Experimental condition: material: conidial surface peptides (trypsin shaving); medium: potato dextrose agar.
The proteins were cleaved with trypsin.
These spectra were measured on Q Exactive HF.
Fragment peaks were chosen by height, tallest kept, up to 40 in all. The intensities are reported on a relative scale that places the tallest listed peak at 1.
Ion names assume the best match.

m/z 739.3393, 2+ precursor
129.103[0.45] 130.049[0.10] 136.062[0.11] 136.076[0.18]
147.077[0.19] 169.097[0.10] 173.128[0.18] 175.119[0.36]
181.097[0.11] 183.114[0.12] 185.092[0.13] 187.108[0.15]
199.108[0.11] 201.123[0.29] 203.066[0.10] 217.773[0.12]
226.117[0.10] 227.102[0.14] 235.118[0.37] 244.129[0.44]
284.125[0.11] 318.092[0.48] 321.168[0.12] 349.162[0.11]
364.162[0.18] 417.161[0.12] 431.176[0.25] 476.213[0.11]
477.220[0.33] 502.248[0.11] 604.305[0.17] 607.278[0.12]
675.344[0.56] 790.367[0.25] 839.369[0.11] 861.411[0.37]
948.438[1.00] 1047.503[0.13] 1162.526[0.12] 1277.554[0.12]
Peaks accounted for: y9 948.44 | y6 675.34 | SDD internal 318.09 | y8 861.41 | y1 175.12 | b2 201.12 | y7 790.37 | b4 431.18 | a2 173.13 | y5 604.31 | VS internal 187.11 | y10 1047.50 | y11 1162.53 | SDDV internal 417.16 | b2-H2O 183.11 | y12 1277.55 | SD internal 203.07 | VS-H2O internal 169.10
Hits: {"LSDDVSADASENVR": "firm, 99%"}
Mods: none
Monoisotopic mass: 1476.6692 Da
Error: -3.5 ppm
Explained intensity: 56%
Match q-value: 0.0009
From protein: Triosephosphate isomerase (ALT_7154, A0AAN5YJL8)
Residues the ladder does not order: L1-S2, S10-V13